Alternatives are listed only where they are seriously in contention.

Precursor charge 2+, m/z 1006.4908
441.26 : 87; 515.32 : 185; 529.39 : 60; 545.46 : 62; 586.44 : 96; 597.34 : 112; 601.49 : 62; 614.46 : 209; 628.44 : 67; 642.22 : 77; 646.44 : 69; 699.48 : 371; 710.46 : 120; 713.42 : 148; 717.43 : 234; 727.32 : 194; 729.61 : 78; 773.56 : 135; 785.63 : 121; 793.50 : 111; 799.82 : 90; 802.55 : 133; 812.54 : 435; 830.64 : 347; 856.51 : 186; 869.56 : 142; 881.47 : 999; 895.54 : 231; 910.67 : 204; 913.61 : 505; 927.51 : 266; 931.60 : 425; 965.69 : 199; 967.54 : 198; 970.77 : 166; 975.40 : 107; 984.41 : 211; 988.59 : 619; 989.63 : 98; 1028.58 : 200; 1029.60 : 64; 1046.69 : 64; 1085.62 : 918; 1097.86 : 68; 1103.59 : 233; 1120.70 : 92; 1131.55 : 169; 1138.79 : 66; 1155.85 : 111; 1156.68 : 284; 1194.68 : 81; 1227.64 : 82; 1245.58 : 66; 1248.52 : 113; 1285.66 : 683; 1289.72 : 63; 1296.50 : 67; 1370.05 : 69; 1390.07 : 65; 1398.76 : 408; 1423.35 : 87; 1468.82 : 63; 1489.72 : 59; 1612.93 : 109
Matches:
1. (cam)-WGVDVIEAGFPASSTGSFK: toss-up, 45%
2. WGVD(cam)VIEAGFPASSTGSFK: long shot, 5%
Neutral mass: 2010.967 Da
Fragment assignments under the best match: 713.42 y7, 881.47 y9, 441.26 y9²⁺, 1028.58 y10, 1085.62 y11, 1156.68 y12, 1285.66 y13, 1398.76 y14, 1612.93 y16, 515.32 b4, 614.46 b5, 727.32 b6, 856.51 b7, 927.51 b8, 984.41 b9, 1131.55 b10, 597.34 b5-NH3, 710.46 b6-NH3, 586.44 a5, 699.48 a6, 1103.59 a10, 1029.60 y10 iso1

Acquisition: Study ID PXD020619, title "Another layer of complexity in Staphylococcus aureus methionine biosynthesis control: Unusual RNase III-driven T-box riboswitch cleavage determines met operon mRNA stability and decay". The sample comes from Staphylococcus aureus subsp. aureus str. Newman. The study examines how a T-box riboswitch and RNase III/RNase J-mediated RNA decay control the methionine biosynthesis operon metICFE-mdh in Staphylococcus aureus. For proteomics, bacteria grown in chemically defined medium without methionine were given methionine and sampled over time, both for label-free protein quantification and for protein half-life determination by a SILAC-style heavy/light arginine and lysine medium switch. Sample conditions: strain: Newman; material: cells; medium: chemically defined medium without methionine; treatment: methionine addition after methionine deprivation; dose: 10 mM methionine. The proteins underwent trypsin digestion. Fragments were measured at unit resolution, so match them within 0.5 m/z.